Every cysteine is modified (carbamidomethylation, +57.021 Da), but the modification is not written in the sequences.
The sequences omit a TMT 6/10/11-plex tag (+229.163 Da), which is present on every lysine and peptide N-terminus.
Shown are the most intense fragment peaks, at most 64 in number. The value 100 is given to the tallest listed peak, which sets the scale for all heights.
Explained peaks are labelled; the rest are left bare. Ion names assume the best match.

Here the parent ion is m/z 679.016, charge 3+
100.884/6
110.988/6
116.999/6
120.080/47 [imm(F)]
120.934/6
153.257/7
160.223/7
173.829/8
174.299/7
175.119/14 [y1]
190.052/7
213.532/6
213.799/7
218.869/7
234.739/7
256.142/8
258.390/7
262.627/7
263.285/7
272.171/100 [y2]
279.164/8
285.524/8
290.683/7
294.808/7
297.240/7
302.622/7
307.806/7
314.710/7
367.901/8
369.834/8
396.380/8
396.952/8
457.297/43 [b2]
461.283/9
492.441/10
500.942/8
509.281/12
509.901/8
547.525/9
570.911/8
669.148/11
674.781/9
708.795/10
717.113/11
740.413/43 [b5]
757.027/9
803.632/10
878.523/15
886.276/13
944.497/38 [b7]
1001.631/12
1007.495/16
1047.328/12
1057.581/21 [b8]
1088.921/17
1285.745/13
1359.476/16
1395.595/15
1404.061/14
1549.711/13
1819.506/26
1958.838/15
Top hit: INPGEFGLFLSDEDPR
Estimated probability: 0.90
PTMs: only the fixed ones | Theoretical neutral mass: 2034.0261 Da | Matched intensity: 37% | Cleavages seen: 6 of 15 | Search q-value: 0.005 | From protein: Talin (MGAL_10B081162, A0A8B6F0P5) | Protein positions: 46-61 | Organism: Mytilus galloprovincialis

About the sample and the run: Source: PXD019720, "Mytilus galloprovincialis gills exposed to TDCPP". This one is from Mytilus galloprovincialis. Sample conditions: run type: fraction series; material: gills; mixed conditions: control, solvent control (acetone) and TDCPP 10 µg/L at 7 and 28 days; extract: high pH reversed-phase peptide fraction; fraction: fraction 4. Proteins were digested with trypsin. Instrument | LTQ Orbitrap Elite.